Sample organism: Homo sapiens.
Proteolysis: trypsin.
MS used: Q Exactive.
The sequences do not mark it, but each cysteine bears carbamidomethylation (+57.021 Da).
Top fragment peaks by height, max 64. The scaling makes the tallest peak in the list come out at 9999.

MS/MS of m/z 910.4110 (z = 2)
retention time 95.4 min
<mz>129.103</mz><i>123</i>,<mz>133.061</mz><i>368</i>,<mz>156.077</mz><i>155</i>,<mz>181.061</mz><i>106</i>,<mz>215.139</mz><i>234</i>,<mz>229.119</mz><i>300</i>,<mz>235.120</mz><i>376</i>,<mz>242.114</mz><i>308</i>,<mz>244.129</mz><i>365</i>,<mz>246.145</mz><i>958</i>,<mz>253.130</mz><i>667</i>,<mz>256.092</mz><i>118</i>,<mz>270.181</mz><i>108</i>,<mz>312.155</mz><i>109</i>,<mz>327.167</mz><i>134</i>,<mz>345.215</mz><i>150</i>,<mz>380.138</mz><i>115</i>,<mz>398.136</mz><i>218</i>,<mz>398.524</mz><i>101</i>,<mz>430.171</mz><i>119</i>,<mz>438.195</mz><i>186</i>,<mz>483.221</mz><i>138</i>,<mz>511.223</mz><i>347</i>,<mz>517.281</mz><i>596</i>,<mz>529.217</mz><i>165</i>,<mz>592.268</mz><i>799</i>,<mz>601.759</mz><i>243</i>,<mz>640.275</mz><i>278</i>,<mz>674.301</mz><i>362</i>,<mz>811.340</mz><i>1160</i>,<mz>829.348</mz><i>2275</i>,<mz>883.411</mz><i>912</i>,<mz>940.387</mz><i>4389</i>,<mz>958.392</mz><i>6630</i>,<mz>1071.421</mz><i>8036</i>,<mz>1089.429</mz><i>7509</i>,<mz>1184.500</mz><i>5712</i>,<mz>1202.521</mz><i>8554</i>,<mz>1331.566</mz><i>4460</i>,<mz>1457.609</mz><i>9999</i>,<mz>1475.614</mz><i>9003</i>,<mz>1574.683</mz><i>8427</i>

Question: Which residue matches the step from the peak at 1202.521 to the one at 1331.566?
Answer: The distance between the peaks is 129.045, which fits the residue mass of glutamate (E), 129.043.

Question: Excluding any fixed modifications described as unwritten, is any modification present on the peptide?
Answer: Negative.

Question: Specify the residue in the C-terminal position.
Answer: Asparagine, i.e. N.

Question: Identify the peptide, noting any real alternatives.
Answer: EGNDLYHEMIESGVIN
Certainty: 95%

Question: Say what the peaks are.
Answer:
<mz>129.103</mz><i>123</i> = ?,<mz>133.061</mz><i>368</i> = y1,<mz>156.077</mz><i>155</i> = ?,<mz>181.061</mz><i>106</i> = ?,<mz>215.139</mz><i>234</i> = ?,<mz>229.119</mz><i>300</i> = y2-NH3,<mz>235.120</mz><i>376</i> = ?,<mz>242.114</mz><i>308</i> = ?,<mz>244.129</mz><i>365</i> = int. SGV,<mz>246.145</mz><i>958</i> = y2,<mz>253.130</mz><i>667</i> = ?,<mz>256.092</mz><i>118</i> = ?,<mz>270.181</mz><i>108</i> = int. GVI,<mz>312.155</mz><i>109</i> = ?,<mz>327.167</mz><i>134</i> = ?,<mz>345.215</mz><i>150</i> = y3,<mz>380.138</mz><i>115</i> = ?,<mz>398.136</mz><i>218</i> = b4-H2O,<mz>398.524</mz><i>101</i> = ?,<mz>430.171</mz><i>119</i> = int. YHE,<mz>438.195</mz><i>186</i> = ?,<mz>483.221</mz><i>138</i> = ?,<mz>511.223</mz><i>347</i> = b5-H2O,<mz>517.281</mz><i>596</i> = ?,<mz>529.217</mz><i>165</i> = ?,<mz>592.268</mz><i>799</i> = ?,<mz>601.759</mz><i>243</i> = b10++,<mz>640.275</mz><i>278</i> = ?,<mz>674.301</mz><i>362</i> = ?,<mz>811.340</mz><i>1160</i> = b7-H2O,<mz>829.348</mz><i>2275</i> = b7,<mz>883.411</mz><i>912</i> = ?,<mz>940.387</mz><i>4389</i> = b8-H2O,<mz>958.392</mz><i>6630</i> = b8,<mz>1071.421</mz><i>8036</i> = b9-H2O,<mz>1089.429</mz><i>7509</i> = b9,<mz>1184.500</mz><i>5712</i> = b10-H2O,<mz>1202.521</mz><i>8554</i> = b10,<mz>1331.566</mz><i>4460</i> = b11,<mz>1457.609</mz><i>9999</i> = b13-H2O,<mz>1475.614</mz><i>9003</i> = b13,<mz>1574.683</mz><i>8427</i> = b14

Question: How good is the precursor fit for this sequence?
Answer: A theoretical m/z of 910.4120 puts the error at -1.1 ppm.